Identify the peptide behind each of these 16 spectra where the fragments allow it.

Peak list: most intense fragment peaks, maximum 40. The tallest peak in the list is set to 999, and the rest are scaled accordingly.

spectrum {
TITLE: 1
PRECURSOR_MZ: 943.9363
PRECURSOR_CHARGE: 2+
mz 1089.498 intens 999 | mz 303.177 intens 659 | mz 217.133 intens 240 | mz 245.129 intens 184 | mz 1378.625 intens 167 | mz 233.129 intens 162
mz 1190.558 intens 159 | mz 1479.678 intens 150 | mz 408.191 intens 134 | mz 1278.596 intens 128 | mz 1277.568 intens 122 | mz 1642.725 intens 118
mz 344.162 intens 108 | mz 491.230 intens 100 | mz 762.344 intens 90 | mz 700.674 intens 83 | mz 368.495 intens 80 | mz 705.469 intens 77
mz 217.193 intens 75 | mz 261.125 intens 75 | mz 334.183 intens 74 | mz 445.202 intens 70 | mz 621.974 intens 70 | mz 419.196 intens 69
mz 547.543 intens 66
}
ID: FPYTTSTPGNNFAADQR (90%)
Assigned peaks:
ion	m/z
a2	217.133
b2	245.129
y2	303.177
b3	408.191
b4-H2O	491.230
y10	1089.498
y11	1190.558
y12	1277.568
y13	1378.625
y14	1479.678
y15	1642.725

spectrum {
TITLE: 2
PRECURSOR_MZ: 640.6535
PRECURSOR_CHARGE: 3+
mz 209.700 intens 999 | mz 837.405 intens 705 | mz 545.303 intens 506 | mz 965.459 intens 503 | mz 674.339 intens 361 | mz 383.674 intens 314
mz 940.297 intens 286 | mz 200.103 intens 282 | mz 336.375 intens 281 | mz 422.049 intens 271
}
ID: QQKAEDLAAQYEQELR (90%)
Assigned peaks:
ion	m/z
int(AQ)	200.103
y4	545.303
y5	674.339
y6	837.405
y7	965.459

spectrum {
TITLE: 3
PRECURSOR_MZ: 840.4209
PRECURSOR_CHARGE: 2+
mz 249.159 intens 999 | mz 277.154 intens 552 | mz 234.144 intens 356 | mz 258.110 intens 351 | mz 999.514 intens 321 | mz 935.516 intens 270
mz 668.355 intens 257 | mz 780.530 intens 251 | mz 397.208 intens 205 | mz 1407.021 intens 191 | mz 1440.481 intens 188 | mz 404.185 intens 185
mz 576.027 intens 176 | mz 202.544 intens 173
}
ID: YLEQFALM(ox)GTIYSK (90%)
Assigned peaks:
ion	m/z
y2	234.144
a2	249.159
int(EQ)	258.110
b2	277.154
y3	397.208
y6	668.355
y9-CH4SO	935.516
y9	999.514

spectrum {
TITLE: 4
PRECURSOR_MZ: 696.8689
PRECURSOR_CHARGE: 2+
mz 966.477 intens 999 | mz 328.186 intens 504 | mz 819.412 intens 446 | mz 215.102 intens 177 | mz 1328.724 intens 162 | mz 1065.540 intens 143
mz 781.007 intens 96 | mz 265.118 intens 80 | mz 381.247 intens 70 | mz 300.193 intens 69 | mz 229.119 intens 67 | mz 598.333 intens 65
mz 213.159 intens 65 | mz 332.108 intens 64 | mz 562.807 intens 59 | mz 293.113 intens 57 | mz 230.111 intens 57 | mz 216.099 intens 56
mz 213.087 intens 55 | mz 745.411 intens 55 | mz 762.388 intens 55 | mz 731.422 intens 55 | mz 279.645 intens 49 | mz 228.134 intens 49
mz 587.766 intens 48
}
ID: VDLVFGC(cam)NSILR (90%)
Assigned peaks:
ion	m/z
int(LV)	213.159
b2	215.102
int(DL)	229.119
a3	300.193
b3	328.186
y6	762.388
y7	819.412
y8	966.477
y9	1065.540

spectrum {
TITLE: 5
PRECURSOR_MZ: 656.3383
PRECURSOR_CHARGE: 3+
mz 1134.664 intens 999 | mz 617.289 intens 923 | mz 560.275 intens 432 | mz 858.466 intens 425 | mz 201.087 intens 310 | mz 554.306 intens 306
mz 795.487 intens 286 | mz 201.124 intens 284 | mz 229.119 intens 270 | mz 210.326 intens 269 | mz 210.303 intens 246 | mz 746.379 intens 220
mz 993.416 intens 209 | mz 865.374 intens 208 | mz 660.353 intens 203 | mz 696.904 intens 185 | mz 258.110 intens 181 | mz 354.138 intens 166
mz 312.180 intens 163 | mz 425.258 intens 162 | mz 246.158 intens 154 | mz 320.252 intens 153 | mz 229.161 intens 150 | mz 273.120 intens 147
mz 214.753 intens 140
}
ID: EAFNNAADPLEKLEIHR (90%)
Assigned peaks:
ion	m/z
b2	201.087
int(AAD)	258.110
y2	312.180
y3	425.258
y4	554.306
y6	795.487
y9	1134.664

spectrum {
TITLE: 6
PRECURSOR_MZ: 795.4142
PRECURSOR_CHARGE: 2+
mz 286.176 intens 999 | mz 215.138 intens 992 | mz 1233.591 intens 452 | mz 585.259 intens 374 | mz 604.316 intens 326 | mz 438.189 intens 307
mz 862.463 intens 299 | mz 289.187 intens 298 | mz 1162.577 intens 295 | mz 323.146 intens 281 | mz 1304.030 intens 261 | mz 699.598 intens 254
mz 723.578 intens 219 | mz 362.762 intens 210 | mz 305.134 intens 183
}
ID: TLAAADNAVM(ox)LVDAAK (90%)
Assigned peaks:
ion	m/z
b2	215.138
b3	286.176
y3	289.187
y8	862.463
y11	1162.577

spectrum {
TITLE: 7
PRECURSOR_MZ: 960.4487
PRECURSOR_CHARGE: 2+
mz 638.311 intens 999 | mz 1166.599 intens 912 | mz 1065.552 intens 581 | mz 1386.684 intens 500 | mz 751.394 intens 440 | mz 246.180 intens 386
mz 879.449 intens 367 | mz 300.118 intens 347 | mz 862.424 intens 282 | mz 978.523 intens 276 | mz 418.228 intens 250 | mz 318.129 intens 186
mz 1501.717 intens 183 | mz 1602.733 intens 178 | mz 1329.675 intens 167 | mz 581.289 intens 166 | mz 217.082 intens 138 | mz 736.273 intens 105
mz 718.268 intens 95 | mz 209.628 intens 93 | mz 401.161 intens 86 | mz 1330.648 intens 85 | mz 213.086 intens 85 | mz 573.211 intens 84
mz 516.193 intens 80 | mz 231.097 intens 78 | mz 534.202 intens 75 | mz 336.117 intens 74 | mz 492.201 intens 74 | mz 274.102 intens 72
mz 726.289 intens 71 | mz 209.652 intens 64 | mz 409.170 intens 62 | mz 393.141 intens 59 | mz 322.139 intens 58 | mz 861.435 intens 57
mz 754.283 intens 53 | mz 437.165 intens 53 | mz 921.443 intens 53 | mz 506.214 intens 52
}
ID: TSETDGYTSVQIGYGDVK (99%)
Assigned peaks:
ion	m/z
int(ET-H2O)	213.086
int(SE)	217.082
int(ET)	231.097
y2	246.180
int(TDG)	274.102
b3-H2O	300.118
b3	318.129
int(GYT)	322.139
int(DGY)	336.117
int(GYGD)	393.141
b4-H2O	401.161
int(GYTS)	409.170
y4	418.228
int(TDGY)	437.165
b5-H2O	516.193
b5	534.202
b6-H2O	573.211
y5	581.289
y6	638.311
a7	726.289
b7-H2O	736.273
y7	751.394
b7	754.283
y8-H2O	861.435
y8-NH3	862.424
y8	879.449
y9	978.523
y10	1065.552
y11	1166.599
y12	1329.675
y13	1386.684
y14	1501.717

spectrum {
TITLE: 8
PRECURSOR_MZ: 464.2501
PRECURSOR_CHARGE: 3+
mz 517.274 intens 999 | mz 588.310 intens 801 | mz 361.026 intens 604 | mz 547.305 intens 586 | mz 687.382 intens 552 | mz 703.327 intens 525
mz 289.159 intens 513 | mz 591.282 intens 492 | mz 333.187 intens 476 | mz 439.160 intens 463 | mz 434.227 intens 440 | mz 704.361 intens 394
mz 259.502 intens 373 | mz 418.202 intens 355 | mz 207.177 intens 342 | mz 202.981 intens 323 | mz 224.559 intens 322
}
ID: M(ox)EKTVVVAVENR (90%)
Assigned peaks:
ion	m/z
y2	289.159
y3	418.202
y4	517.274
y5	588.310
y6	687.382
b6	704.361

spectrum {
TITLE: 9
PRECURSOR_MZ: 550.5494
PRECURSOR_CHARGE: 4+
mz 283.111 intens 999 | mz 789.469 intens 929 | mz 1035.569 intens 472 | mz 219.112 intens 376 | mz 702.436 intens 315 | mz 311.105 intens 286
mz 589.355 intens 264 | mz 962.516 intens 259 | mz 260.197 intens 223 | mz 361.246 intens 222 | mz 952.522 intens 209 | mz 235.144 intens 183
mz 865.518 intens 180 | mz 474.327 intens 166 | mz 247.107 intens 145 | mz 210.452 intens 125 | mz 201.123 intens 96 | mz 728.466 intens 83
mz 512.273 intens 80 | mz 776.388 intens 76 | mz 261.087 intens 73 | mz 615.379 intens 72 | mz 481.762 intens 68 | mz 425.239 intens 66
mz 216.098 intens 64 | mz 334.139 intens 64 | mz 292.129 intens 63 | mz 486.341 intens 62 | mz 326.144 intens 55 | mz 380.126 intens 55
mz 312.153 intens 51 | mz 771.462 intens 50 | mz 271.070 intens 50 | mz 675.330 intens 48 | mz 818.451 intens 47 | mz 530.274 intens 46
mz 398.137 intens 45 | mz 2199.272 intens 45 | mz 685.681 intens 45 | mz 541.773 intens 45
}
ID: VYQSQGIDISDKHIEVIVR (90%)
Assigned peaks:
ion	m/z
a2	235.144
y4	486.341
y5	615.379
y6	728.466
b7	776.388
y7	865.518

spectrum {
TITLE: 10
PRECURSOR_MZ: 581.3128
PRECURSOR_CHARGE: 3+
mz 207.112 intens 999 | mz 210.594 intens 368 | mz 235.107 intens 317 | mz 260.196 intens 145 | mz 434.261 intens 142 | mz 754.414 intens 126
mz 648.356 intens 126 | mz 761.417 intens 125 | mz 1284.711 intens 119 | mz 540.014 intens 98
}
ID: AYADALRPHVVDSSLK (90%)
Assigned peaks:
ion	m/z
a2	207.112
b2	235.107
y2	260.196
y4	434.261
y6	648.356
y14++	754.414

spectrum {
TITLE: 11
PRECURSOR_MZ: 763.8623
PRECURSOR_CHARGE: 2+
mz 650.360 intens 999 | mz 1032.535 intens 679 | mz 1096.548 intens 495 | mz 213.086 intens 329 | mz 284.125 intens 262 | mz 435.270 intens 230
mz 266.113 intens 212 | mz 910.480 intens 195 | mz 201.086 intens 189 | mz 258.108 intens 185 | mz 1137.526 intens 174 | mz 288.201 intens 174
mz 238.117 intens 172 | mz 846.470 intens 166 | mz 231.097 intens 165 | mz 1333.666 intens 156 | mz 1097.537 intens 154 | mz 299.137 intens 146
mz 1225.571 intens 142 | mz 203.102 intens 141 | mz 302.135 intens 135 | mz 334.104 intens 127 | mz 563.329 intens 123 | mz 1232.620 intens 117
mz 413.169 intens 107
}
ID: ETAEGEM(ox)ISQFIR (99%)
Assigned peaks:
ion	m/z
int(AE)	201.086
a2	203.102
b2-H2O	213.086
b2	231.097
int(AEG)	258.108
b3-H2O	284.125
y2	288.201
b3	302.135
int(GEM(ox))	334.104
b4-H2O	413.169
y3	435.270
y4	563.329
y5	650.360
y7	910.480
y9	1096.548
y11-CH4SO	1232.620
y12-CH4SO	1333.666

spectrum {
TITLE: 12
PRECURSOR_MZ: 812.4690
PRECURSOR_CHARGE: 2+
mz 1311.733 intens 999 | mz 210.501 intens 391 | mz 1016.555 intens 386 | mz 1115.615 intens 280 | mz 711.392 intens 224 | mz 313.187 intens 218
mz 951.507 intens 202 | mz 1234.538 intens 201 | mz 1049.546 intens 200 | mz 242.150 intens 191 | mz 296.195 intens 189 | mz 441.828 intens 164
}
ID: ALQPVVENLDLATLK (60%); or anything else (40%)
Assigned peaks:
ion	m/z
int(LQ)	242.150
int(PVV)	296.195
b3	313.187
y13-H2O++	711.392
y9	1016.555
y10	1115.615
y12	1311.733

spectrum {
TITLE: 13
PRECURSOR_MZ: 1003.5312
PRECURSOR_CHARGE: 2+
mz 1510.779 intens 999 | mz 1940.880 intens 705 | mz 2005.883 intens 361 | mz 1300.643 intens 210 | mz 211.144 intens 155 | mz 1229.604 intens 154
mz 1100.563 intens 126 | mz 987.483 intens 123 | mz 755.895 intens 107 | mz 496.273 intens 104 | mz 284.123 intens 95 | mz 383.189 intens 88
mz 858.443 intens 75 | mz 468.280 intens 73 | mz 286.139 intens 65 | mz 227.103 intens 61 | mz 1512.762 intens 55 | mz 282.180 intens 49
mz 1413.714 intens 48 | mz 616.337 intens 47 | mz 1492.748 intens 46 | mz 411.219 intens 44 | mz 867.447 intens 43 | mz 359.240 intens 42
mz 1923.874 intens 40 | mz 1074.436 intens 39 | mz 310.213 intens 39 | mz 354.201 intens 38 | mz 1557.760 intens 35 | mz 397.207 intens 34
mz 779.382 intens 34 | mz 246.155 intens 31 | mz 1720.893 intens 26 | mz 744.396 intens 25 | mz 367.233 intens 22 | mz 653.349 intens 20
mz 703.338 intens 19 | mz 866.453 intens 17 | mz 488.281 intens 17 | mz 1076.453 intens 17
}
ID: VGEPIPLAELENQGAELAR (99%)
Assigned peaks:
ion	m/z
int(PI)	211.144
int(EP)	227.103
y2	246.155
int(PLA)	282.180
int(GEP)	284.123
b3	286.139
y3	359.240
b4	383.189
int(GEPI)	397.207
int(PLAE)	411.219
a5	468.280
y4	488.281
b5	496.273
y6	616.337
int(PLAELE)	653.349
y7	744.396
y14++	755.895
y8	858.443
y9	987.483
y10	1100.563
y11	1229.604
y12	1300.643
y13	1413.714
y14	1510.779
y16	1720.893

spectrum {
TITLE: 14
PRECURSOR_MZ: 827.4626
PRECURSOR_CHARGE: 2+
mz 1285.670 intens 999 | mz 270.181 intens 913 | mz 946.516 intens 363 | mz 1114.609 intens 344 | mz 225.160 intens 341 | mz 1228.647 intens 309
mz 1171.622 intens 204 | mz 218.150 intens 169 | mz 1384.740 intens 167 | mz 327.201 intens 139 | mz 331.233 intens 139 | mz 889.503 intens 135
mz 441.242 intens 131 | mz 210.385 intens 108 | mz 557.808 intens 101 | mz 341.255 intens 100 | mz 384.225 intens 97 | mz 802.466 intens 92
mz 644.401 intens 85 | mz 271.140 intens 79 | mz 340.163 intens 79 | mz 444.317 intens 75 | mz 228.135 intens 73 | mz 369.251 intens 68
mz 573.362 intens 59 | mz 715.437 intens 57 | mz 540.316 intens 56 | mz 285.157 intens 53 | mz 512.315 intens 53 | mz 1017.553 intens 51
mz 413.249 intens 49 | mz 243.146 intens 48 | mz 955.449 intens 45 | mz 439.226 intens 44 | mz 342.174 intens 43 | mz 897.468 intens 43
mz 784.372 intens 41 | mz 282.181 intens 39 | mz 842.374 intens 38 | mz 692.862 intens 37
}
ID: VAVVGGGPAGSSAAEILAK (99%)
Assigned peaks:
ion	m/z
y2	218.150
b3	270.181
int(VGGG)	271.140
int(AVVG)	327.201
y3	331.233
a4	341.255
b4	369.251
y4	444.317
a7	512.315
b7	540.316
y12++	557.808
y5	573.362
y6	644.401
y16++	692.862
y7	715.437
y8	802.466
y9	889.503
y10	946.516
y11	1017.553
y12	1114.609
y13	1171.622
y14	1228.647
y15	1285.670
y16	1384.740

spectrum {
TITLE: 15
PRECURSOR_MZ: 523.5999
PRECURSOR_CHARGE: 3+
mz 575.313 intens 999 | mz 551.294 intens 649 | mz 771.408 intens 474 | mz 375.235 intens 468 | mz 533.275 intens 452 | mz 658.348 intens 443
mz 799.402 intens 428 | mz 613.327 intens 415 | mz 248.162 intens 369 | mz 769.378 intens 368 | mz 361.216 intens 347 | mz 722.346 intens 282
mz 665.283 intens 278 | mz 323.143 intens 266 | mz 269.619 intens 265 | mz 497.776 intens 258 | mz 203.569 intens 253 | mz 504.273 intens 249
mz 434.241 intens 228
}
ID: AAHGLTPAQM(ox)AESIR (90%)
Assigned peaks:
ion	m/z
y3	375.235
y4	504.273
b6-H2O	533.275
b6	551.294
y5	575.313
y6-CH4SO	658.348
y6	722.346

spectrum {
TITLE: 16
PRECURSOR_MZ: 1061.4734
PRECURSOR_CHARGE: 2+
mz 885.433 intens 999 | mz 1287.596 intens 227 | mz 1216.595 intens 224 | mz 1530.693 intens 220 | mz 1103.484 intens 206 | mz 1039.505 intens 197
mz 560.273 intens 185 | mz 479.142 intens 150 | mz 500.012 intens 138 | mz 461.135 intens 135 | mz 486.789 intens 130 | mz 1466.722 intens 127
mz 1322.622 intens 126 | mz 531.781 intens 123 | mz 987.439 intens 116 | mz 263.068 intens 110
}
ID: M(ox)DESIDQALAM(ox)PVEEQQR (90%)
Assigned peaks:
ion	m/z
b2	263.068
b4-H2O	461.135
b4	479.142
y4	560.273
y7	885.433
y9-CH4SO	1039.505
y10	1216.595
y13	1530.693

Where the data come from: Organisms in this study: Synechococcus sp. and Picosynechococcus sp. PCC 7002. Protease used: trypsin. The instrument used was Q Exactive HF-X. These are deconvoluted peaks, so an ion of higher charge, the precursor included, can appear at its 1+ m/z.